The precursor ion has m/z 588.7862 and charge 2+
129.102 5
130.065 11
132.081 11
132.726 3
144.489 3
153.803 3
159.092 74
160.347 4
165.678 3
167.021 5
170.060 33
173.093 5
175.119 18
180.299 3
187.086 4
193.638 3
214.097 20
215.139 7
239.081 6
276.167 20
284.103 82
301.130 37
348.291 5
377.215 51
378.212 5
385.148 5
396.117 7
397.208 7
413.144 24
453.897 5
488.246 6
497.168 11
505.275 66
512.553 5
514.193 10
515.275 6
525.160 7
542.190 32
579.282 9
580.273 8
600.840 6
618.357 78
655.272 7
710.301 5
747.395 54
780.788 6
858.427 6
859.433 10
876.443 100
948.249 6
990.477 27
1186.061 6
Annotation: 159.092 = immonium W, 175.119 = y1, 276.167 = y2, 284.103 = b2-NH3, 301.130 = b2, 377.215 = y3, 413.144 = b3-NH3, 488.246 = y4-NH3, 505.275 = y4, 542.190 = b4-NH3, 580.273 = precursor-NH3²⁺, 618.357 = y5, 655.272 = b5-NH3, 747.395 = y6, 858.427 = y7-H2O, 876.443 = y7, 990.477 = y8
Ranking:
- WNEELQTTR, 99%
Modifications: none
Explained intensity: 73%
Cleavages seen: 8 of 8
Source protein: Clustered mitochondria protein homolog (CLUH, O75153)
Position in protein: 357-365
Organism: Homo sapiens
Order not fixed by the main ion series: none

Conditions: The material is from Homo sapiens. Fragmented by HCD.